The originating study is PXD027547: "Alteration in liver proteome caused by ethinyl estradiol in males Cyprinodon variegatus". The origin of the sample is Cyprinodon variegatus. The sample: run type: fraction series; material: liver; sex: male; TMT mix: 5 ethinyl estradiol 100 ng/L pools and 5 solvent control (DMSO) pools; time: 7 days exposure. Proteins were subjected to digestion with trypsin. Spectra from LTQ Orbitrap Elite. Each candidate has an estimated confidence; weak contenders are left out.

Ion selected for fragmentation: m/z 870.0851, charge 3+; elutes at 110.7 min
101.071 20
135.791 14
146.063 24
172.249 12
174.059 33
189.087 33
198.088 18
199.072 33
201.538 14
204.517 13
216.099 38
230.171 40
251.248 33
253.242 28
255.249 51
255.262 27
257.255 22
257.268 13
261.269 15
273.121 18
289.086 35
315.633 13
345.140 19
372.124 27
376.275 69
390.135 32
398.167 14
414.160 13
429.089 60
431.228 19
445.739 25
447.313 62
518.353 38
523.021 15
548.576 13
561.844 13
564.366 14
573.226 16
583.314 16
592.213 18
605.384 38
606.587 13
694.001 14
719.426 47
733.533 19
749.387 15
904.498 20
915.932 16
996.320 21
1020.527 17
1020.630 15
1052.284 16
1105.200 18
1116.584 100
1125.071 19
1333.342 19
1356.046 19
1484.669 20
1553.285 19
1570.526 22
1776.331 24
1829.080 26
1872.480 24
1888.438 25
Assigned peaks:
376.275,y1
447.313,y2
518.353,y3
605.384,y4
719.426,y5
904.498,y7
1116.584,y9
174.059,b1
289.086,b2
390.135,b3
372.124,b3-H2O
146.063,a1
273.121,int(SQG)
345.140,int(DTQ)
398.167,int(PDGQ)
101.071,imm(Q)
230.171,cleaved tag
Interpretation: [Acetyl]-MDTQSSQISSSQGLPDGQNSAAK[TMT6plex] - 90%
Chemical formula: C102[13C]4H175N30[15N]O43S
Mass error: +1.9 ppm
Explained intensity: 39%
Cleavages seen: 10 of 22
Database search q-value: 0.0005
Protein: Reticulon (A0A3Q2D1H2)
Measured neutral mass: 2607.233 Da